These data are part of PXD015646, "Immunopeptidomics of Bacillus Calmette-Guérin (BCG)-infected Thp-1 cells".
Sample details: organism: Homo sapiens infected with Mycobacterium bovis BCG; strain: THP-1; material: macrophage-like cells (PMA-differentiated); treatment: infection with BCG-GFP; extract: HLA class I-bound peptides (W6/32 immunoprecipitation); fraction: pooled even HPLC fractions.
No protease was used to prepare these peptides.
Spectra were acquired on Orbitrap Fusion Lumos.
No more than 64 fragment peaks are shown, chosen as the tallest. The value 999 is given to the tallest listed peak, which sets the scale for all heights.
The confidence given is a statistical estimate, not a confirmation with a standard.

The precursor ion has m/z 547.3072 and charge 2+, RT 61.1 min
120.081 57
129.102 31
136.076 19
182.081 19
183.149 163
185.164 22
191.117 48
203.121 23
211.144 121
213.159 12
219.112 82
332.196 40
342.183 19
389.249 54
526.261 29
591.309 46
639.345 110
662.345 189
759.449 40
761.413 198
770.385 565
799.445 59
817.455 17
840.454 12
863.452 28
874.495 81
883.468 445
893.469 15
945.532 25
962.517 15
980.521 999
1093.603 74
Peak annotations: {"136.076": "immonium Y", "182.081": "y1", "183.149": "a2", "211.144": "b2", "342.183": "int. PIM", "526.261": "y4", "639.345": "y5", "770.385": "y6", "883.468": "y7", "962.517": "y8-H2O", "980.521": "y8", "1093.603": "precursor"}
Sequence: IPIMLRSTY (prob. 99%)
Theoretical neutral mass: 1092.6002 Da | Precursor mass error: -0.3 ppm | Explained intensity: 71% | Backbone bonds with an ion: 6 of 8 | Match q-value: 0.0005